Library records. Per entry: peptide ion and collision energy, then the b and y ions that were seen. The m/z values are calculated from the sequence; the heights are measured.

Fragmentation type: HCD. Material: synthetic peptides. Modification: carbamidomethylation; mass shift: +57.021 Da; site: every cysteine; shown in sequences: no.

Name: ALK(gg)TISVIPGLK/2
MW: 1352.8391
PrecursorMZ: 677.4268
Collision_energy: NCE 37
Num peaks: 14
147.11 6 y1
185.13 2 b2
260.20 4 y2
317.22 6 y3
414.27 100 y4
427.27 22 b3
527.36 10 y5
585.37 2 y10++
626.42 3 y6
641.40 1 b5
713.46 13 y7
826.54 11 y8
927.59 15 y9
1169.73 2 y10

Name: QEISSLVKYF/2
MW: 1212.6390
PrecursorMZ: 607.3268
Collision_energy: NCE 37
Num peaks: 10
166.09 61 y1
258.11 91 b2
329.15 70 y2
371.19 26 b3
457.24 100 y3
556.31 28 y4
669.40 5 y5
756.43 11 y6
757.41 5 b7
843.46 15 y7

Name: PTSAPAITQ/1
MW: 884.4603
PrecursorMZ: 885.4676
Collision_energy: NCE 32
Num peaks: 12
147.08 14 y1
199.11 14 b2
248.12 35 y2
286.14 13 b3
357.18 46 b4
361.21 10 y3
432.25 7 y4
454.23 8 b5
525.27 45 b6
529.30 100 y5
638.35 20 b7
739.40 12 b8